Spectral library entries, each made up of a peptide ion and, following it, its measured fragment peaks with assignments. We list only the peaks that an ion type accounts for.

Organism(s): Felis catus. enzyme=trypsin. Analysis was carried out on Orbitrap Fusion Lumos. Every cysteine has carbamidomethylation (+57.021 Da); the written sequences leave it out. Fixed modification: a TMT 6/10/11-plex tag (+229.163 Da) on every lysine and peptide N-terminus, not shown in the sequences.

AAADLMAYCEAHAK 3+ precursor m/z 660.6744
104.053 <199> [immonium M]
110.071 <243> [immonium H]
133.043 <92> [immonium C(cam)]
136.076 <403> [immonium Y]
209.103 <92> [internal-AH]
230.170 <466> [tag ion]
290.081 <104> [internal-CE]
292.690 <373> [y3^2]
301.208 <86> [b1]
328.209 <123> [y4^2]
372.245 <104> [b2]
376.276 <559> [y1]
443.282 <72> [b3]
447.313 <999> [y2]
472.745 <164> [y6^2]
554.279 <83> [y7^2]
558.309 <689> [b4]
584.372 <521> [y3]
655.409 <273> [y4]
671.393 <802> [b5]
767.359 <90> [b12^2]
774.438 <86> [a6]
784.452 <192> [y5]
802.433 <602> [b6]
873.470 <741> [b7]
944.480 <236> [y6]
1036.532 <294> [b8]
1107.549 <107> [y7]
1178.575 <107> [y8]
1325.607 <129> [b10]
1396.645 <102> [b11]
Confidence: 99%

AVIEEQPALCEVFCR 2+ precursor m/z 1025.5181
169.096 <300> [internal-PA]
175.118 <320> [y1]
230.170 <585> [tag ion]
301.208 <643> [b1]
400.276 <999> [b2]
513.360 <625> [b3]
642.404 <476> [b4]
771.443 <597> [b5]
899.504 <783> [b6]
1151.534 <928> [y9]
1408.636 <409> [y11]
1537.685 <327> [y12]
Confidence: 99%